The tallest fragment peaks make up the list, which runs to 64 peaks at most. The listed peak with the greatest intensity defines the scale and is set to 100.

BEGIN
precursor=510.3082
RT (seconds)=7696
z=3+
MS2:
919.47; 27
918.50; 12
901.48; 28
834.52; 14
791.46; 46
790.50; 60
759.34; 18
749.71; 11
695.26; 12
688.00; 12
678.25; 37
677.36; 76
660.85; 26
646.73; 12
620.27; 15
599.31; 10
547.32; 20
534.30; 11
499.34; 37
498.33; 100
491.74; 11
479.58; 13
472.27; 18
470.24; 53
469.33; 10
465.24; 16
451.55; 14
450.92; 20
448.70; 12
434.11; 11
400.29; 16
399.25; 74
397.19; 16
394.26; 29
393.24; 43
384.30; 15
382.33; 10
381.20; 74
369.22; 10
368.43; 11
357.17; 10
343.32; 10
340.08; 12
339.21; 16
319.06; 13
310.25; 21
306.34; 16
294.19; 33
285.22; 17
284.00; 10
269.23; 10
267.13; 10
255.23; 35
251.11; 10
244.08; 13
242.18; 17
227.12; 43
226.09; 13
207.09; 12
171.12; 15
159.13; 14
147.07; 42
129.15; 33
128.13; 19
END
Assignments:
* 147.07 = y1
* 294.19 = y2
* 393.24 = y3
* 620.27 = y5
* 677.36 = y6
* 339.21 = y6^2
* 790.50 = y7
* 918.50 = y8
* 255.23 = b2
* 399.25 = b4
* 498.33 = b5
* 129.15 = y1-18
* 901.48 = y8-17
* 381.20 = b4-18
* 834.52 = b8-18
* 227.12 = a2
* 382.33 = b4-18+i
* 400.29 = b4+i
* 499.34 = b5+i
* 678.25 = y6+i
Hits:
  (+42.01)-VISGVLQLGNIVFK: 0.90
Chemical formula: C72H121N17O19
Calculated mass: 1527.9025 Da
Precursor error: +0.2 ppm
Matched intensity: 53%
Cleavages seen: 10 of 13
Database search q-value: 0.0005
Taxon: Homo sapiens
Order not fixed by the main ion series: V1-I2, S3-G4, N10-I11

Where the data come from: Species in the dataset: Homo sapiens and Mus musculus. In situ TCA precipitation, lysis with NEM thiol blocking, acetone re-precipitation, in-gel trypsin digestion; C18 nanoLC 130-min gradient, Orbitrap Fusion Lumos with FAIMS (-40/-55/-70 V), DDA with HCD and ion-trap MS2. The protein sample was treated with trypsin for digestion. Instrument: Orbitrap Fusion Lumos (fragmentation by HCD). Fragment masses are of low resolution, good to about 0.5 m/z.